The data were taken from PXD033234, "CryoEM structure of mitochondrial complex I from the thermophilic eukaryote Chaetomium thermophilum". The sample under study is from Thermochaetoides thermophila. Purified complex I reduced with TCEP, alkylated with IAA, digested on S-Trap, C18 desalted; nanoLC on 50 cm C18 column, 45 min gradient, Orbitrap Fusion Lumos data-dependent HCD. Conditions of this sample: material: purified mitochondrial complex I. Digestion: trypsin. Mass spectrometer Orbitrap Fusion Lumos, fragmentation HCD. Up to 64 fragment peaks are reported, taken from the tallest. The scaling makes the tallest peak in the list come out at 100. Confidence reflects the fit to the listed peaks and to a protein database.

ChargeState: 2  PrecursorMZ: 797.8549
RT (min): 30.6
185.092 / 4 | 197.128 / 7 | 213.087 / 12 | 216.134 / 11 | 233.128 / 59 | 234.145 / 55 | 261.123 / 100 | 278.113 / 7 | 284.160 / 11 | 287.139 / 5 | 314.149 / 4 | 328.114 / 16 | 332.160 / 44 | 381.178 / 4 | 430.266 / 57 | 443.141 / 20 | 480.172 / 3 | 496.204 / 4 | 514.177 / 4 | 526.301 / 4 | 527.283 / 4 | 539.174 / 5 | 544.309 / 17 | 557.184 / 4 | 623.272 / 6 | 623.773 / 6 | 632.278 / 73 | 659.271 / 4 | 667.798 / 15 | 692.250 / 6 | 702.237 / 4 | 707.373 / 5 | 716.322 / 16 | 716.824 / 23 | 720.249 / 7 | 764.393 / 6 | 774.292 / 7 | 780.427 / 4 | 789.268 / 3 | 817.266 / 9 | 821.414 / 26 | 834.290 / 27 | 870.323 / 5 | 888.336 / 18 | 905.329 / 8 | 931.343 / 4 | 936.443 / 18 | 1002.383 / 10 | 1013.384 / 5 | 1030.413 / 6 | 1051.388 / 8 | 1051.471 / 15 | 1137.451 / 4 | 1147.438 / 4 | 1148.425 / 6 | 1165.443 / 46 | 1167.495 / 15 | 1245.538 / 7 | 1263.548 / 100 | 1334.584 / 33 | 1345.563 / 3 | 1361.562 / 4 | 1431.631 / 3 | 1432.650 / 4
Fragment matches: y2 (234.145), y4 (430.266), y5 (544.309), y6 (707.373), y7 (764.393), y8 (821.414), y9 (936.443), y10 (1051.471), y12 (1263.548), y12 2+ (632.278), y13 (1334.584), y13 2+ (667.798), y14 (1431.631), y14 2+ (716.322), b2 (261.123), b3 (332.160), b6 (659.271), b7 (774.292), b9 (888.336), b11 (1165.443), b13 (1361.562), y2-H2O (216.134), y5-H2O (526.301), y5-NH3 (527.283), y12-H2O (1245.538), y12-H2O 2+ (623.272), b3-H2O (314.149), b9-H2O (870.323), b11-H2O (1147.438), b11-NH3 (1148.425), a2 (233.128), a11 (1137.451), int(PD-CO) (185.092), int(PV) (197.128), int(PD) (213.087), int(YN) (278.113), int(PVS) (284.160), int(PDD) (328.114), int(PAPD) (381.178), int(PDDD) (443.141), int(PAPDD) (496.204), int(PDDDGG) (557.184), y12-H2O 2+ isotope (623.773), y14 2+ isotope (716.824)
Candidate peptides:
  YPAPDDDGGYNPVSK, high, 99%
Modified residues: none
Calculated monoisotopic mass: 1593.6947 Da
Precursor error: +0.3 ppm
Share of listed intensity explained: 86%
Bonds covered: 11 of 14
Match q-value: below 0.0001
Species: Chaetomium thermophilum
Measured neutral mass: 1593.695 Da
Order not fixed by the main ion series: P4-D5, P12-V13, S14-K15